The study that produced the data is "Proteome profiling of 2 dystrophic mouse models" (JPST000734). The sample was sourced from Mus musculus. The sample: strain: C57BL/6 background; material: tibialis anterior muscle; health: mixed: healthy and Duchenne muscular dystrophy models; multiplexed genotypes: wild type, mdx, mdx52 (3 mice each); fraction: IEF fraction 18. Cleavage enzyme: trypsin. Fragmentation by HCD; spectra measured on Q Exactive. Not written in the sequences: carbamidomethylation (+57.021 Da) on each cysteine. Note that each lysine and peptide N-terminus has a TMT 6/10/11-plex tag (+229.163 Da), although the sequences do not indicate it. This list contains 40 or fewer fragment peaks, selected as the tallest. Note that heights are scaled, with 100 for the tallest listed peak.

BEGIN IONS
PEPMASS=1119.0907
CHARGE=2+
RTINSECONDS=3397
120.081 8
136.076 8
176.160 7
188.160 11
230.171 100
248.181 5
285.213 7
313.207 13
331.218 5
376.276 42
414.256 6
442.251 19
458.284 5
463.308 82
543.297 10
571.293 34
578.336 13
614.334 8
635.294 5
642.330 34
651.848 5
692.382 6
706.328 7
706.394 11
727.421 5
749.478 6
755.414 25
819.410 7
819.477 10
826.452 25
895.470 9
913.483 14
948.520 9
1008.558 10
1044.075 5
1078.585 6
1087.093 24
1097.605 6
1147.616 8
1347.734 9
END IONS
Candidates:
* M[+15.9949]EEALASLAQELQDSK - 0.99
Formula: C89[13C]8H163N21[15N]2O34S | Calculated mass: 2236.1663 Da | Precursor mass error: +0.3 ppm | Bonds covered: 11 of 15 | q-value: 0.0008 | Neutral mass: 2236.167 Da | Order not fixed by the main ion series: M1-E3, S7-L8, A9-Q10
Peak labels:
230.171,tag ion
376.276,y1+
442.251,b2-CH4SO+
463.308,y2+
571.293,b3-CH4SO+
578.336,y3+
635.294,b3+
642.330,b4-CH4SO+
706.328,b4+
706.394,y4+
755.414,b5-CH4SO+
819.410,b5+
819.477,y5+
826.452,b6-CH4SO+
913.483,b7-CH4SO+
948.520,y6+
1087.093,parent-CH4SO++
1097.605,b9-CH4SO+
1147.616,y8+
1347.734,y10+